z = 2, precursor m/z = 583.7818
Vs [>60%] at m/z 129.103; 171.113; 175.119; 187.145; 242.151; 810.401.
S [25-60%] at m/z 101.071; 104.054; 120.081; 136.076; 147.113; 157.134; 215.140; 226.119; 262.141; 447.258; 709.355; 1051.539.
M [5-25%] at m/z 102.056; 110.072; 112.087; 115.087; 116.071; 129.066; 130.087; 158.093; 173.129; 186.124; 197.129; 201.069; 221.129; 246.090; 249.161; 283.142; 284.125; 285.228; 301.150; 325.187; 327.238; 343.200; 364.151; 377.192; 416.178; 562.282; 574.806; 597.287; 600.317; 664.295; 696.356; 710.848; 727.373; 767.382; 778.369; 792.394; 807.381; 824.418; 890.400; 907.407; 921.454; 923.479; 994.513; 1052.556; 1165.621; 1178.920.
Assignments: [(101.071, "imm. Q"), (104.054, "imm. M"), (120.081, "imm. F"), (129.103, "y1-H2O"), (130.087, "y1-NH3"), (147.113, "y1"), (246.090, "b2"), (262.141, "y2"), (597.287, "y5"), (696.356, "y6"), (807.381, "y7-NH3"), (824.418, "y7"), (921.454, "y8")]
Peptide: MNPQVSTFDK, probability 90%
Mods: none
Molecular formula: C50H79N13O17S
Theoretical neutral mass: 1165.5438 Da
Bonds covered: 6 of 9
From protein: Uncharacterized protein (HMPREF9195_01478, A0AA87NQQ0)
Location: 1-10
Residues whose order the peaks leave open: M1-N2, S6-F8

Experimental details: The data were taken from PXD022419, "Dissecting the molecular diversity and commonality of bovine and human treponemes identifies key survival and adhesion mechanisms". Recorded for this sample: organism: Treponema sp. T19; material: cell pellet. The digestion used trypsin. The mass spectrometer used for acquisition was Q Exactive.